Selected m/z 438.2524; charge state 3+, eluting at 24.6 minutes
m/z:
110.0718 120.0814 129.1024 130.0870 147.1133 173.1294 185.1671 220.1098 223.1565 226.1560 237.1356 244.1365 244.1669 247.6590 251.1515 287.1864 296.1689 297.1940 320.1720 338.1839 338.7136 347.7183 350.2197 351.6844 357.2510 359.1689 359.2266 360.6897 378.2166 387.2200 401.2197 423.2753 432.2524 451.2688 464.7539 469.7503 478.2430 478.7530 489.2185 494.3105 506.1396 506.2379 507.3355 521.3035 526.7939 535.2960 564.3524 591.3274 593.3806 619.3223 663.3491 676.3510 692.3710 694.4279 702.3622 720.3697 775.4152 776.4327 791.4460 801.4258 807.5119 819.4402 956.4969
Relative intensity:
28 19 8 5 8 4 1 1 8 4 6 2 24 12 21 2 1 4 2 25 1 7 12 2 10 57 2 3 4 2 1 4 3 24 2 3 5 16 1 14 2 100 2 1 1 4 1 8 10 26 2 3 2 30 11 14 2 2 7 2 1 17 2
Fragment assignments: y1 = 147.11 | y2 = 244.17 | y3 = 357.25 | y4 = 494.31 | y4++ = 247.66 | y5 = 593.38 | y5++ = 297.19 | y6 = 694.43 | y6++ = 347.72 | y7 = 807.51 | b3 = 359.17 | b4 = 506.24 | b5 = 619.32 | b6 = 720.37 | b6++ = 360.69 | b7 = 819.44 | b8 = 956.50 | b8++ = 478.75 | b9++ = 535.30 | y1-H2O = 129.10 | y1-NH3 = 130.09 | y2-H2O = 226.16 | y6-H2O++ = 338.71 | y9-NH3++ = 526.79 | b6-H2O = 702.36 | b6-H2O++ = 351.68 | b7-H2O = 801.43 | b7-H2O++ = 401.22 | b8-H2O++ = 469.75 | a4 = 478.24 | a5 = 591.33 | a6 = 692.37 | a7 = 791.45 | parent-H2O+++ = 432.25 | int(HL-CO) = 223.16 | int(VH) = 237.14 | int(HL) = 251.15 | int(TVH-H2O) = 320.17 | int(TVH) = 338.18 | int(VHL) = 350.22 | int(ITVH) = 451.27 | Imm-H = 110.07 | Imm-F = 120.08
Proposed sequence: RSDFITVHLPK 99%
Mass error: +4.1 ppm
Intensity explained: 93%
Bonds covered: 8 of 10
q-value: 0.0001
Precursor neutral mass: 1311.735 Da
Residues whose order the peaks leave open: R1-D3

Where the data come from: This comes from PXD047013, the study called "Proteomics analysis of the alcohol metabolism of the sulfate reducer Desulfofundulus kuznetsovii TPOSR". The material is from Desulfofundulus sp. TPOSR. Recorded for this sample: strain: TPOSR (DSM 110707); genome: GCF_011393055.1; material: cells; treatment: lactate (20 mM) as electron donor; time: mid-exponential phase. Peptides were generated by digestion with trypsin. The fragmentation method was HCD, and the measurements were made on Orbitrap Exploris 480.